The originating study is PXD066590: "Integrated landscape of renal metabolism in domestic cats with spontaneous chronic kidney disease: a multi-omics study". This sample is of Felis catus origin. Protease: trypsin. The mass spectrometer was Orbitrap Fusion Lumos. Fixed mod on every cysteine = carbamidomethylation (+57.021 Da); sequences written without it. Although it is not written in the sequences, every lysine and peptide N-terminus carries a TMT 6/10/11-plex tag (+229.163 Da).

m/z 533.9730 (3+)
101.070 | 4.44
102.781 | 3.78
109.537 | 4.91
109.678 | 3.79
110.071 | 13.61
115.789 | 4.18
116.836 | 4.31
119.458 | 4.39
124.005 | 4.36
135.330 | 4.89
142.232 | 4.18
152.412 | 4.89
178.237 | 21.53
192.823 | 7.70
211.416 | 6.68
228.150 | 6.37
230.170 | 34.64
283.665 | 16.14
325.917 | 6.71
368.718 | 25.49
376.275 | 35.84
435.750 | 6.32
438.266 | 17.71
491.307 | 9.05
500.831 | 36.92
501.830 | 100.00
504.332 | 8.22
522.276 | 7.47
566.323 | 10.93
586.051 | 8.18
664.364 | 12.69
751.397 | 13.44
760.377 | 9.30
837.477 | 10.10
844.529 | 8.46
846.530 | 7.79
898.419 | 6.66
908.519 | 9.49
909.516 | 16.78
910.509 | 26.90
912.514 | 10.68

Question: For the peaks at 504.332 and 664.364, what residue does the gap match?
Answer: The separation is 160.032, consistent with cysteine (C) with carbamidomethylation at residue mass 160.031.

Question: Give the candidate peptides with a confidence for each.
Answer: AHQLGLSCQK (almost certain, 99%)

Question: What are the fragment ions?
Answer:
| m/z | ion |
|---|---|
| 376.28 | y1 +K |
| 504.33 | y2 +Q |
| 664.36 | y3 +C |
| 751.40 | y4 +S |
| 438.27 | b2 +AH |
| 566.32 | b3 +Q |
| 283.67 | b3^2 |
| 368.72 | b5^2 +LG |
| 101.07 | imm Q |
| 110.07 | imm H |
| 230.17 | tag ion |

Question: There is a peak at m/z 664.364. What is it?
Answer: Ion: y3. m/z: 664.364. Corresponds to the last 3 residues (CQK), charge 1+.

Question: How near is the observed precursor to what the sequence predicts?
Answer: Taking 533.9729 as the calculated m/z, the error equals +0.2 ppm.